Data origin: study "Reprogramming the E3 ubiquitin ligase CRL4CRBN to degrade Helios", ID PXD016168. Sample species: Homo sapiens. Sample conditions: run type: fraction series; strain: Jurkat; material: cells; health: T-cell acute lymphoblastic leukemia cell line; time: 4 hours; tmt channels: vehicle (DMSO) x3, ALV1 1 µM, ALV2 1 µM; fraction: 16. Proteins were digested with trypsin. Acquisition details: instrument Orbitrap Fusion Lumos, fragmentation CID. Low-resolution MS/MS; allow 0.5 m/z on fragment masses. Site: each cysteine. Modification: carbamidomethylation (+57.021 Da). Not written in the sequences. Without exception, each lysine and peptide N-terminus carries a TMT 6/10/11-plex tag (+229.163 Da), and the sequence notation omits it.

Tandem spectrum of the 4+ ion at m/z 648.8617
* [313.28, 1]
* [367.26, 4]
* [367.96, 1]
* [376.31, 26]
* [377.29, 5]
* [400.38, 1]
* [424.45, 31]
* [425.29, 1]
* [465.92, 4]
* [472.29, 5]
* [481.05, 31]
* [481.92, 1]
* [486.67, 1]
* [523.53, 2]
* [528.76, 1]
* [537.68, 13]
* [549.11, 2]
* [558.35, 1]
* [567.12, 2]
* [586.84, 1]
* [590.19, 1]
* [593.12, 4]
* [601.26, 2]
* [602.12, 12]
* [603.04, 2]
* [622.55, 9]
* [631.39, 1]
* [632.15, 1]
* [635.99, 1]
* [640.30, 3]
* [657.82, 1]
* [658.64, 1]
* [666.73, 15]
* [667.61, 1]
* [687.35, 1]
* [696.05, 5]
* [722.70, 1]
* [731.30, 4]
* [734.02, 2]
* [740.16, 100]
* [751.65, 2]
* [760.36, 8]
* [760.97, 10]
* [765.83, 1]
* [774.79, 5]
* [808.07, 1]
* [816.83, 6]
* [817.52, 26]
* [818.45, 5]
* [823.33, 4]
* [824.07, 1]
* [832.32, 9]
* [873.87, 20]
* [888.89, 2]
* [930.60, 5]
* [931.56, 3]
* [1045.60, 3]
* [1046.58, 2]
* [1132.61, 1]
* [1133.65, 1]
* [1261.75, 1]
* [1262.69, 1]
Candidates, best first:
  EIESEIDSEEELINKK (0.99)
Formula: C104[13C]12H193N22[15N]3O40 | Monoisotopic mass: 2591.4150 Da | Mass error: +1.0 ppm | Matched intensity: 59% | Bonds covered: 12 of 15 | Protein: DNA replication licensing factor MCM6 (MCM6, Q14566) | Position in protein: 755-770 | Organism: Homo sapiens | Residues whose order the peaks leave open: E1-I2, E3-E5
Fragment assignments:
* 367.26 = y2^2+
* 376.31 = y1
* 377.29 = y1 13C
* 424.45 = y3^2+
* 465.92 = b6^2+
* 472.29 = b2
* 481.05 = y4^2+
* 537.68 = y5^2+
* 567.12 = b8^2+
* 602.12 = y6^2+
* 622.55 = b9-H2O^2+
* 666.73 = y7^2+
* 696.05 = b10^2+
* 731.30 = y8^2+
* 760.36 = b11^2+
* 774.79 = y9^2+
* 816.83 = b12^2+
* 817.52 = b5
* 818.45 = b5 13C
* 832.32 = y10^2+
* 873.87 = b13^2+
* 1045.60 = b7
* 1046.58 = b7 13C